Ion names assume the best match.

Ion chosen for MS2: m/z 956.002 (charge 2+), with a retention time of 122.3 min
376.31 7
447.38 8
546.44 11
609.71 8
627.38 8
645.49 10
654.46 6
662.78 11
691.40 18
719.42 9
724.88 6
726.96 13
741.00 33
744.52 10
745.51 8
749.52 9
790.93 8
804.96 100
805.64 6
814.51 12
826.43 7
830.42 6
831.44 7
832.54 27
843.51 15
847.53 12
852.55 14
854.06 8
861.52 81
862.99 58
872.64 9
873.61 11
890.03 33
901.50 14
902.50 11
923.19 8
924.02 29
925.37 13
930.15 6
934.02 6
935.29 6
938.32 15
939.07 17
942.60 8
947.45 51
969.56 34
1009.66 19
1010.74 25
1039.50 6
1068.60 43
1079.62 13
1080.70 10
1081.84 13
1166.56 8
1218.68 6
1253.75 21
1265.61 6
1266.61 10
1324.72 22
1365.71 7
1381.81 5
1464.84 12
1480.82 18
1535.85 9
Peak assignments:
y(9): 843.51
y(10) +V: 942.60
y(11) +H: 1079.62
b(4): 719.42
b(5) +I: 832.54
b(6) +H: 969.56
b(7) +V: 1068.60
b(9) +GQ: 1253.75
b(9)++: 627.38
b(10) +A: 1324.72
b(11) +G: 1381.81
b(12) +V: 1480.82
b(12)++: 741.00
b(13)++ +Q: 804.96
b(14)++ +I: 861.52
b(15)++ +G: 890.03
y(9)-NH3: 826.43
y(15)-NH3: 1535.85
b(5)-H2O: 814.51
a(4): 691.40
p-H2O++: 947.45
y(11) iso1: 1080.70
Proposed sequence: [TMT6plex]-EC[Carbamidomethyl]ISIHVGQAGVQIGN
Confidence: secure, 99%
Formula: C78[13C]4H136N23[15N]O26S | Monoisotopic mass: 1909.9883 Da | Bond coverage: 11 of 15 | Observed mass: 1909.989 Da | Cleavage: one end was not made by the enzyme | Residues the ladder does not order: E1-S4, G8-Q9

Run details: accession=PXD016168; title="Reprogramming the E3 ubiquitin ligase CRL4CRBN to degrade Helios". Material from Homo sapiens was analysed. Sample conditions: run type: fraction series; strain: Jurkat; material: cells; health: T-cell acute lymphoblastic leukemia cell line; time: 4 hours; tmt channels: vehicle (DMSO) x3, ALV1 1 µM, ALV2 1 µM; fraction: 22. Proteins were digested with trypsin. Instrument used: Orbitrap Fusion Lumos. Fragmentation used: CID. Low-resolution MS/MS; allow 0.5 m/z on fragment masses.